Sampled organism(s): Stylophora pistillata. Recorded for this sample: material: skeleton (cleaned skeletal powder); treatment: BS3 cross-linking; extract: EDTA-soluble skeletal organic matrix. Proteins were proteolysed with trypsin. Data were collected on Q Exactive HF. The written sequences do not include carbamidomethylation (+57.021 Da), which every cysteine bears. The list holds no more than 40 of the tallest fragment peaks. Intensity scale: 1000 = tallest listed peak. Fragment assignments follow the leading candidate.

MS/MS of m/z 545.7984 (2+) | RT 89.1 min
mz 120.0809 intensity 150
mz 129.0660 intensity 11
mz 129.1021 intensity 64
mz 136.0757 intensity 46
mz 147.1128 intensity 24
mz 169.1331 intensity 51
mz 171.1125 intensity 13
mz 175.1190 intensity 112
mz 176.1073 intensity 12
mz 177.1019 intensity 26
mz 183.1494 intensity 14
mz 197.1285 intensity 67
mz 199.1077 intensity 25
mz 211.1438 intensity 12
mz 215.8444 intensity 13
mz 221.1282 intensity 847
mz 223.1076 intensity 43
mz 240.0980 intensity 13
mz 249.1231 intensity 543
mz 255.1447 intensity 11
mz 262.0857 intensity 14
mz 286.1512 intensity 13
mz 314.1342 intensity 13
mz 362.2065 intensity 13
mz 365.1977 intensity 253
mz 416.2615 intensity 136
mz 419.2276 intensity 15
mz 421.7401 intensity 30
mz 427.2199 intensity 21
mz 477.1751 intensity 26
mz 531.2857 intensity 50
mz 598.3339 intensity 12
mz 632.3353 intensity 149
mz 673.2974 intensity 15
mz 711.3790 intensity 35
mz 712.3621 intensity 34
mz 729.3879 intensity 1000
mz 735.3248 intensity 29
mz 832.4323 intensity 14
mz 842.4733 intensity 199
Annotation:
ion	m/z
y1	175.1190
y3	416.2615
y4	531.2857
y5	632.3353
y6	729.3879
y6^2	365.1977
y7	842.4733
y7^2	421.7401
b2	249.1231
b3	362.2065
y2-17	286.1512
y6-18	711.3790
y6-17	712.3621
a2	221.1282
int(PT-28)	171.1125
int(LP-28)	183.1494
int(PT)	199.1077
int(LP)	211.1438
int(PTD)	314.1342
int(LPTD)	427.2199
imm(F)	120.0809
Peptide: TFLPTDLQR
P(correct): 99%
Modifications: none
Elemental formula: C49H79N13O15
Precursor error: +0.4 ppm
Explained intensity: 88%
Cleavages seen: 6 of 8
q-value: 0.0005
Source protein: Frizzled-4 (Fzd4, A0A2B4SXW0)
Protein positions: 435-443
Protein's organism: Stylophora pistillata
Order taken from the database: T1-F2, L7-Q8